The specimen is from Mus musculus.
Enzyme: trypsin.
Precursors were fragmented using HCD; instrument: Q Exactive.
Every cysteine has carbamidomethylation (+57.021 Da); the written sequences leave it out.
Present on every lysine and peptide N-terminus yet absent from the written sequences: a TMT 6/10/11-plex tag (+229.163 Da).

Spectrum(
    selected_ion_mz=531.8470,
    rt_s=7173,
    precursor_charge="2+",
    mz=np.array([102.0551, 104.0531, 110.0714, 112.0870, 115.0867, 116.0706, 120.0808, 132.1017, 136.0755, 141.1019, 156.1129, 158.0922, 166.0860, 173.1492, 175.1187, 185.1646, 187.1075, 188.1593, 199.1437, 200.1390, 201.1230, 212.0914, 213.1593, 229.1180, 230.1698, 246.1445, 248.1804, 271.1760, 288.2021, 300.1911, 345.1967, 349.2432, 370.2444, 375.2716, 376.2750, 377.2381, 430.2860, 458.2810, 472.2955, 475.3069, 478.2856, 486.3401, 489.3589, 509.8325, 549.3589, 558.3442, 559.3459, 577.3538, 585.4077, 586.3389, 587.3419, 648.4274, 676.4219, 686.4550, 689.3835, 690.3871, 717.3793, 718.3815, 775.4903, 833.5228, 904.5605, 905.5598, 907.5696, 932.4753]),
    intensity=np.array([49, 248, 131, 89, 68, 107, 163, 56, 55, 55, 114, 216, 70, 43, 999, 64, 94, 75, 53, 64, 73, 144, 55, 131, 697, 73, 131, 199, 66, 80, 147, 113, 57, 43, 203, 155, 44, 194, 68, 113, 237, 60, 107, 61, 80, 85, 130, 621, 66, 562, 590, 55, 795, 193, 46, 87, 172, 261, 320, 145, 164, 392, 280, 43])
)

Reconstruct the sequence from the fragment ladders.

The precursor ion at m/z 531.8470 carries charge 2+, so its neutral mass is 1061.679 Da.

The y-ion series, read from the C-terminus, with a start of 19.018 (water plus a proton):
y1 175.1187: +156.1009 = R
y2 288.2021: +113.0834 = L/I
y4 486.3401: +198.1380 = a gap consistent with V + V
y5 585.4077: +99.0676 = V
y6 686.4550: +101.0473 = T
From the final y ion to the full peptide (MH+): 376.23 = F with the terminal +229.16

b ladder (N-terminus first), start = proton (1.007):
b1 377.2381: +376.2308 = F with the terminal +229.16
b2 478.2856: +101.0475 = T
b3 577.3538: +99.0682 = V
b4 676.4219: +99.0681 = V
b5 775.4903: +99.0684 = V
What remains between the final b ion and the whole peptide (MH+, less water)? 269.19 = a gap (could be L/I + R, in either order)

The peptide comes out as FTVVVLR, calculated mass 1061.680 Da. The masses do not tell L from I, so that choice is not read from the ladders.

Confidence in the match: firm
Peak annotations:
175.1187  y1
288.2021  y2
486.3401  y4
585.4077  y5
686.4550  y6
377.2381  b1
478.2856  b2
577.3538  b3
676.4219  b4
775.4903  b5
158.0922  y1-NH3
271.1760  y2-NH3
370.2444  y3-NH3
559.3459  b3-H2O
349.2432  a1
549.3589  a3
648.4274  a4
185.1646  internal VL-CO
199.1437  internal VV
201.1230  internal TV
213.1593  internal VL
300.1911  internal TVV
112.0870  immonium R-NH3
120.0808  immonium F
230.1698  whole tag